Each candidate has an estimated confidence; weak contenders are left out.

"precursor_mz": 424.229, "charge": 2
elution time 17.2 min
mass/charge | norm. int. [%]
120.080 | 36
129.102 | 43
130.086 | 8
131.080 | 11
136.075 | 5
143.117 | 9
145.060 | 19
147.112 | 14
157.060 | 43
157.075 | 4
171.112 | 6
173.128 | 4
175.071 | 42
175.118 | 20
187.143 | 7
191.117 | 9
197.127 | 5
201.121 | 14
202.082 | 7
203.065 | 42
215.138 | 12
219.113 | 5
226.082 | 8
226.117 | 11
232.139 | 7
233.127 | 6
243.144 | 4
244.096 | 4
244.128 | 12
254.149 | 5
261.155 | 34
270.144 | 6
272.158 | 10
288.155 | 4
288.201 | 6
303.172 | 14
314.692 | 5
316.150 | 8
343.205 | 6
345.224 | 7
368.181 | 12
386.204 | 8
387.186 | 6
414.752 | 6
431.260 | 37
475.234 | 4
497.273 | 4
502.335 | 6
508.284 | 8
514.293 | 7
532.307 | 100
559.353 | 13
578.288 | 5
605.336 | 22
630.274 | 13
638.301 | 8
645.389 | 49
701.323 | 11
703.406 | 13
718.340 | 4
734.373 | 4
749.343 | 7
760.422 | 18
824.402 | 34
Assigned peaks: 129.102 -> y1-H2O; 130.086 -> y1-NH3; 143.117 -> int. GL-CO; 147.112 -> y1; 171.112 -> int. GL; 175.071 -> a2; 187.143 -> int. IT-CO; 197.127 -> int. IT-H2O; 203.065 -> b2; 215.138 -> int. IT; 243.144 -> y2-H2O; 244.128 -> y2-NH3; 254.149 -> int. ITG-H2O; 261.155 -> y2; 272.158 -> int. ITG; 288.155 -> a3; 316.150 -> b3; 386.204 -> int. TGLN; 387.186 -> int. DITG; 431.260 -> y4; 514.293 -> y5-H2O; 532.307 -> y5; 645.389 -> y6; 760.422 -> y7
Peptide call: SDITGLNK 99%
Theoretical neutral mass: 846.4447 Da
Intensity explained: 53%
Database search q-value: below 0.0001
Measured neutral mass: 846.443 Da

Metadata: The biological material was derived from Caenorhabditis elegans. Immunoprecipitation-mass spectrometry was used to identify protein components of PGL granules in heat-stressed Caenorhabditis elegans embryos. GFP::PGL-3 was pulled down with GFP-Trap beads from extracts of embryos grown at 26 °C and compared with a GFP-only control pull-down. Sample details: material: embryos; treatment: heat stress (26 °C); extract: GFP-Trap immunoprecipitation. Enzymatic digestion was performed using trypsin. Mass spectrometer: Orbitrap Exploris 480. Fragmentation method: HCD.